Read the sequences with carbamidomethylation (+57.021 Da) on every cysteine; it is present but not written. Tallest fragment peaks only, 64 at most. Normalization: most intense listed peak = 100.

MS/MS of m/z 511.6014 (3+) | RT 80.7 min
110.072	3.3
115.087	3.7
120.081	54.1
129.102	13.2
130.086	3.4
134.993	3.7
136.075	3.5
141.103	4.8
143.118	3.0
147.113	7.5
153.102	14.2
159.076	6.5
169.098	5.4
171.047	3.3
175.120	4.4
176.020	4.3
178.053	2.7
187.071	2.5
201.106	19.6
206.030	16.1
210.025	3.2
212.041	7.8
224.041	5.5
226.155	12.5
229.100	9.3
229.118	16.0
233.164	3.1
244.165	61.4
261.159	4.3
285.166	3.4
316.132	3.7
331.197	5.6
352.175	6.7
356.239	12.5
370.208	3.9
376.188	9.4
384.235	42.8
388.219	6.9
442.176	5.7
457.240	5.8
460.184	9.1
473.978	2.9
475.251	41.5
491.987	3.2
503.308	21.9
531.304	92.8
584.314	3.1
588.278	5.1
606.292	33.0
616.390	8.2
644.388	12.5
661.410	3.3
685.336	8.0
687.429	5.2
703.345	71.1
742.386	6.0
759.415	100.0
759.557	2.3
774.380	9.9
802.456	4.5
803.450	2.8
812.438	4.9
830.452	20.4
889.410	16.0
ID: RGAVFLDAPMSGSPK
Estimated probability: 99%
PTMs: none | Calculated monoisotopic mass: 1531.7817 Da | Precursor error: +0.4 ppm | Intensity explained: 88% | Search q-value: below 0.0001 | Protein match: Dehydrogenase-like protein (LtaPh_2510800, A0A640KNF0) | Residues: 130-144 | Taxon: Leishmania tarentolae
Identified fragments:
147.113: y1
244.165: y2
331.197: y3
388.219: y4
475.251: y5
606.292: y6
703.345: y7
352.175: y7²⁺
774.380: y8
889.410: y9
285.166: b3
384.235: b4
531.304: b5
644.388: b6
759.415: b7
830.452: b8
129.102: y1-H2O
130.086: y1-NH3
226.155: y2-H2O
370.208: y4-H2O
457.240: y5-H2O
588.278: y6-H2O
685.336: y7-H2O
742.386: b7-NH3
812.438: b8-H2O
356.239: a4
503.308: a5
616.390: a6
802.456: a8
141.103: internal AP-CO
159.076: internal DA-CO
169.098: internal AP
187.071: internal DA
201.106: internal PM-CO
229.100: internal PM
229.118: internal LD
233.164: internal FL-CO
261.159: internal FL
316.132: internal PMS
376.188: internal FLD
460.184: internal PMSGS
120.081: imm. F

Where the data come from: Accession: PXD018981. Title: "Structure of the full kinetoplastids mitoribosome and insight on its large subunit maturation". The study covers Leishmania tarentolae and Trypanosoma cruzi cruzi. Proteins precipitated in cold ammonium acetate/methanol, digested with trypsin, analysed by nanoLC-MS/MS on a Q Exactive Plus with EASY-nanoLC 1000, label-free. Proteins were subjected to digestion with trypsin. Ions fragmented via HCD.